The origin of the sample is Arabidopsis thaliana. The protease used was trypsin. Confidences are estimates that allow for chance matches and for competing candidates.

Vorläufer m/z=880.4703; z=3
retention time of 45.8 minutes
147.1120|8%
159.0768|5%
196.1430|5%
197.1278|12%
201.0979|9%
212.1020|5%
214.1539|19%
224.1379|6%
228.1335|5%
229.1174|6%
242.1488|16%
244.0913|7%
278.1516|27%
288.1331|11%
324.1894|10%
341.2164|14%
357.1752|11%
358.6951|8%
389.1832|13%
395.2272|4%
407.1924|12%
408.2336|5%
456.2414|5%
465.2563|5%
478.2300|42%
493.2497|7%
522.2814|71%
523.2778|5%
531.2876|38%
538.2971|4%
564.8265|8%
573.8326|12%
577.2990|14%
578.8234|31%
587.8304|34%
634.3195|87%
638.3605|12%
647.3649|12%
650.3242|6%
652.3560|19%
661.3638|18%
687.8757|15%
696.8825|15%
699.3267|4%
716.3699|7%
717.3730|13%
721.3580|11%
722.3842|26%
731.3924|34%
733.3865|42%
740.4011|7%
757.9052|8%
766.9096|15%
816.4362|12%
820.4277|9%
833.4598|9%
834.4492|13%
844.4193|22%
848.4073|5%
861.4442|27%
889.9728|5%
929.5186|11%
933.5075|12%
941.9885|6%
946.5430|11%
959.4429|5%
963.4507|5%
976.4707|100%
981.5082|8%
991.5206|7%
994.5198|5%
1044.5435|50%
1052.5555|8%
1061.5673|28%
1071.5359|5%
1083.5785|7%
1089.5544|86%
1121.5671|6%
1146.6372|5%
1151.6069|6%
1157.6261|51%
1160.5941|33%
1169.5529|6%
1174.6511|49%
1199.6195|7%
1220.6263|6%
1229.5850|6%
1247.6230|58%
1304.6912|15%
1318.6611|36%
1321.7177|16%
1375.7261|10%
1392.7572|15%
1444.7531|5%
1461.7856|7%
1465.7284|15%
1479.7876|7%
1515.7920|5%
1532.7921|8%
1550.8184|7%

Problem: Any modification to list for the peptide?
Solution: No, none to report.

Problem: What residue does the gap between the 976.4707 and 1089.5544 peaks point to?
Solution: The residue matching the gap of 113.0837 is leucine or isoleucine (L/I), residue mass 113.0841.

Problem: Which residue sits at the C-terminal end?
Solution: It is lysine (K).

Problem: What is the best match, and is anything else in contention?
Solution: QLVAQGHVLDLFASALDQVGVAEMK
Probability: 99%
Alternative assignments: none

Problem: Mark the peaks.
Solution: y1 147.11; internal AS 159.08; a2 214.15; b2-H2O 224.14; internal QV 228.13; internal LD 229.12; b2 242.15; internal DQ 244.09; y2 278.15; b3-NH3 324.19; b3 341.22; internal LDQ 357.18; b7-H2O^2 358.70; y3-H2O 389.18; b4-NH3 395.23; y3 407.19; internal LDQV 456.24; b9-NH3^2 465.26; y4 478.23; b10-H2O^2 522.28; b10^2 531.29; y5 577.30; b11-H2O^2 578.82; b11^2 587.83; y6 634.32; b12-H2O^2 652.36; b12^2 661.36; b13-H2O^2 687.88; b13^2 696.88; b14-H2O^2 731.39; y7 733.39; b14^2 740.40; b15-H2O^2 766.91; b8-NH3 816.44; b8 833.46; y8-NH3 844.42; y8 861.44; b17^2 889.97; b9-NH3 929.52; b9 946.54; y9-NH3 959.44; y9 976.47; b19-H2O^2 994.52; b10-NH3 1044.54; b10 1061.57; y10-H2O 1071.54; y10 1089.55; b11-NH3 1157.63; y11 1160.59; b11 1174.65; y23^2 1199.62; y12 1247.62; b12-NH3 1304.69; y13 1318.66; b12 1321.72; b13-NH3 1375.73; b13 1392.76; b14-H2O 1461.79; y14 1465.73; b14 1479.79; b15 1550.82

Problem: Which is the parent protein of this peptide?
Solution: Protein transport protein SEC23 F (SEC23F, Q8VXX0), residues 347 to 371; the same sequence is also encoded elsewhere (other genes: 2).

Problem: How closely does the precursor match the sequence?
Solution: Since the calculated m/z is 880.4669, the error works out to +3.9 ppm.

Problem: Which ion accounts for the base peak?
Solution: At m/z 976.4707: y9, corresponding to the last 9 residues (DQVGVAEMK), charge 1+.

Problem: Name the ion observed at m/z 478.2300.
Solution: m/z: 478.2300 | Ion: y4 | Description: the last 4 residues (AEMK), charge 1+